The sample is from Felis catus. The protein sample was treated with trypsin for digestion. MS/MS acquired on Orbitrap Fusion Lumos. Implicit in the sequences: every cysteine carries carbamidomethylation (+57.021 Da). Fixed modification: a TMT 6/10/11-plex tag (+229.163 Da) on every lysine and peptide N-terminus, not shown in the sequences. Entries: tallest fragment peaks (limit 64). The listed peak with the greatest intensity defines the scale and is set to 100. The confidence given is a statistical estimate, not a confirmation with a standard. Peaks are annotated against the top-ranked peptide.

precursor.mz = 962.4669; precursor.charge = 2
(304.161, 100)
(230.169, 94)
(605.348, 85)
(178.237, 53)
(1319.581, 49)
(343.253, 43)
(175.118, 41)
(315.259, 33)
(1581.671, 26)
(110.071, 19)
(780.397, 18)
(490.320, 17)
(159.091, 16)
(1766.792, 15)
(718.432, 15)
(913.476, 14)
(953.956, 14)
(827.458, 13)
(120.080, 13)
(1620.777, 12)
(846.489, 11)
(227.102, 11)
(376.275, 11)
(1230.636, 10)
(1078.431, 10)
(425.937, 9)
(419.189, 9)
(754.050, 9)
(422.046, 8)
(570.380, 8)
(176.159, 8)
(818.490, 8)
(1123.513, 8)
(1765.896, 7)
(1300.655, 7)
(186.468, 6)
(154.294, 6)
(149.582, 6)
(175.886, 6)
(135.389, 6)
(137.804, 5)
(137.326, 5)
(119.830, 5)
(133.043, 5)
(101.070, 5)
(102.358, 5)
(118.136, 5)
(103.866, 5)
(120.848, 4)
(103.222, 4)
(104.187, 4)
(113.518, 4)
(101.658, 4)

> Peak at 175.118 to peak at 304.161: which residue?
The step is 129.043; glutamate (E) has residue mass 129.043 and matches it.

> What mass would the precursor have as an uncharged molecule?
It is 1922.919 Da, since (m/z − 1.00728) × 2 gives that value.

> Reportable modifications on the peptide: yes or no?
Nope.

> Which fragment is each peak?
101.07 Q immonium, 120.08 F immonium, 159.09 W immonium, 175.12 y1, 230.17 whole tag, 304.16 y2, 315.26 a1, 343.25 b1, 419.19 y3, 490.32 b2, 605.35 b3, 718.43 b4, 818.49 a5, 846.49 b5, 953.96 p-NH3 2+, 1078.43 y8, 1230.64 b8-H2O, 1319.58 y10, 1581.67 y12, 1620.78 b11

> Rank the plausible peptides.
IFDLQDWTQEDER, probability 99%

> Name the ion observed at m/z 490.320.
The ion at m/z 490.320 is b2, corresponding to the first 2 residues (IF), charge 1+.

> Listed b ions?
b1, b2, b3, b4, b5 and b11.

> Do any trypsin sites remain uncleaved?
There are none.

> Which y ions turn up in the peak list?
y1, y2, y3, y8, y10 and y12.